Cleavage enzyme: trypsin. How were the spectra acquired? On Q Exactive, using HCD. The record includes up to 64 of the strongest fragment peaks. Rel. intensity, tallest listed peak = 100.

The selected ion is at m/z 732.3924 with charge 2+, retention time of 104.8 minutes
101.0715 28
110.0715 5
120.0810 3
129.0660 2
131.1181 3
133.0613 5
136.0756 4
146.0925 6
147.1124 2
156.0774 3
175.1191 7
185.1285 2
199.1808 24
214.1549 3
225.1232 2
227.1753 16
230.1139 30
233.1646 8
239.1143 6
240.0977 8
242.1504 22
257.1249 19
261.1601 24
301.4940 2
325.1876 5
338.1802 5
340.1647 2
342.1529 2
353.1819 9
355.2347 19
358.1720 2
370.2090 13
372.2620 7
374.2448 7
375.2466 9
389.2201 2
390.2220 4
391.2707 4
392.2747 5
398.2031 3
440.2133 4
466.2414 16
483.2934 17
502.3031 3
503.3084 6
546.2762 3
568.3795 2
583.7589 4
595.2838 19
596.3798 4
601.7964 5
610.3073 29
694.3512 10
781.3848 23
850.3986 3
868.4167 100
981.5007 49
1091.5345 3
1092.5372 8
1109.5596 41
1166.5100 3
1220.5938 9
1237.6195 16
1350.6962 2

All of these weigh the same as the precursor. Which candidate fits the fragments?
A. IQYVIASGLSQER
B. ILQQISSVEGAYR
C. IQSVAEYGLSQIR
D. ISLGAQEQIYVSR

It's B: ILQQISSVEGAYR. Ion types: b and y; matched: 3 for A, 15 for B, 3 for C and 2 for D.

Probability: 0.90
Fragment annotation: 868.4167 y8 | 981.5007 y9 | 1109.5596 y10 | 610.3073 y11-H2O++ | 101.0715 immonium Q | 199.1808 a2 | 781.3848 y7 | 242.1504 int. LQ | 257.1249 int. QQ | 355.2347 b3 | 595.2838 y5 | 483.2934 b4 | 227.1753 b2 | 466.2414 y4 | 1237.6195 y11 | 370.2090 int. LQQ | 694.3512 y6 | 1220.5938 y11-NH3 | 1092.5372 y10-NH3 | 175.1191 y1 | 338.1802 y2 | 596.3798 b5 | 136.0756 immonium Y | 546.2762 y10-H2O++ | 850.3986 y8-H2O | 214.1549 int. LQ-CO | 568.3795 a5 | 1350.6962 y12 | 129.0660 int. GA